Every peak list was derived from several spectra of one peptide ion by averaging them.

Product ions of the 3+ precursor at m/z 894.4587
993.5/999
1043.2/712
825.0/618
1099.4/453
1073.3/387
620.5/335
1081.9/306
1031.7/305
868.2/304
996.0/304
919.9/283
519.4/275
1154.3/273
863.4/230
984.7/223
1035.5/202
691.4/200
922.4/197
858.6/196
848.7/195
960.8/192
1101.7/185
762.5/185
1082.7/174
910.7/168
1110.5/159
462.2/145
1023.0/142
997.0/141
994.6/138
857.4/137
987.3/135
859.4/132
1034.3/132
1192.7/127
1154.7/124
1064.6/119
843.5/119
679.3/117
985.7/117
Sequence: ANINALVFSPNRYWLC[Carbamidomethyl]AATGSSIR (prob. 99%)
Calculated mass: 2680.3544 Da
Bonds covered: 12 of 23
From protein: Small ribosomal subunit protein RACK1 (cpc2, Q10281)
Location: 234-257
Taxon: Schizosaccharomyces pombe
Order not fixed by the main ion series: A1-A5, S9-W14, S22-R24
Interpreted peaks: [(462.2, "y4+"), (519.4, "y5+"), (620.5, "y6+"), (691.4, "y7+"), (762.5, "y8+"), (922.4, "y9+"), (1035.5, "y10+"), (919.9, "y16++"), (993.5, "y17++"), (1043.2, "y18++"), (1099.4, "y19++"), (843.5, "b8+"), (960.8, "b16++"), (996.0, "b17++"), (1031.7, "b18++"), (1081.9, "b19++"), (1110.5, "b20++"), (1154.3, "b21++"), (984.7, "y17-H2O++"), (1034.3, "y18-H2O++"), (1073.3, "b19-H2O++"), (1101.7, "b20-H2O++")]

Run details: The sample was prepared from Schizosaccharomyces pombe. The experiment used CID for fragmentation. Expect fragment mass errors of up to 0.5 m/z.